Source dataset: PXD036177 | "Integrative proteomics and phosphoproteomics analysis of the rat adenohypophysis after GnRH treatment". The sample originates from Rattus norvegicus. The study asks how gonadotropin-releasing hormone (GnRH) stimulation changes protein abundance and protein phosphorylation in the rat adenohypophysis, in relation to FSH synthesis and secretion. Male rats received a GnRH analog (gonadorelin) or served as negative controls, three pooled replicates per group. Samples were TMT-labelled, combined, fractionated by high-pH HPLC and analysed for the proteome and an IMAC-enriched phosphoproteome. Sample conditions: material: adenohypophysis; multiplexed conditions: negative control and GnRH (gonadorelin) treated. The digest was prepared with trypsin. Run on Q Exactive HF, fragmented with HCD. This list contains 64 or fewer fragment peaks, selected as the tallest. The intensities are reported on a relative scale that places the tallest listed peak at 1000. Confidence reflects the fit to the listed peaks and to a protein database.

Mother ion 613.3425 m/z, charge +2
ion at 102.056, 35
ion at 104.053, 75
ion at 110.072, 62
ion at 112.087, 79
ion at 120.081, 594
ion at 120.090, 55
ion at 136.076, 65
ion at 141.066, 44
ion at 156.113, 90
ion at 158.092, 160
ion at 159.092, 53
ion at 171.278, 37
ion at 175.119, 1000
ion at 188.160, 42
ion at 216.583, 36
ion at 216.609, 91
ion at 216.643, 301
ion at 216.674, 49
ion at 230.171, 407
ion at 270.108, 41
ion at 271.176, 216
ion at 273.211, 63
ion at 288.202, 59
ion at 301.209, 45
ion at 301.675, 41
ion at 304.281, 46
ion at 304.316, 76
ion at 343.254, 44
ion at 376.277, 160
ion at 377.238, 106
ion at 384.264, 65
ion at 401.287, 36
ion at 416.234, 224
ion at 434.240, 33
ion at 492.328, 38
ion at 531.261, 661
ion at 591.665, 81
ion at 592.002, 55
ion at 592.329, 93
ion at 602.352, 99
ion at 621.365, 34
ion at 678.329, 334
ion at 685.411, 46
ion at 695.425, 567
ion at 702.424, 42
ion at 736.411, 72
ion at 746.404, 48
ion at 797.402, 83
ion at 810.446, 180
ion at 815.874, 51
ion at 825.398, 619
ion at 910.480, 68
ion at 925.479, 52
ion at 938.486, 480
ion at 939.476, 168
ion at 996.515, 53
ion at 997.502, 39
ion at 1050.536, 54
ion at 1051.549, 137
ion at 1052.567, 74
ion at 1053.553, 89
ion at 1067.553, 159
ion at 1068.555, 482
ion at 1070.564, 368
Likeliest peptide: [+229.1629]-ADDFFLLR
Confidence: confident, 99%
Monoisotopic mass: 1224.6706 Da
Error: -0.1 ppm
Cleavages seen: 7 of 7
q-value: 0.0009
Protein match: SEC14-like lipid binding 4 (Sec14l4, D3ZUU8)
Protein positions: 33-40
Taxon: Rattus norvegicus
Ion assignments:
Imm-R-NH3 112.087
Imm-F 120.081
y1-NH3 158.092
y1 175.119
intact tag 230.171
y2-NH3 271.176
a1 273.211
y2 288.202
b1 301.209
y3-NH3 384.264
y3 401.287
b2 416.234
b3 531.261
b4 678.329
y5 695.425
a5 797.402
y6 810.446
b5 825.398
y7 925.479
b6 938.486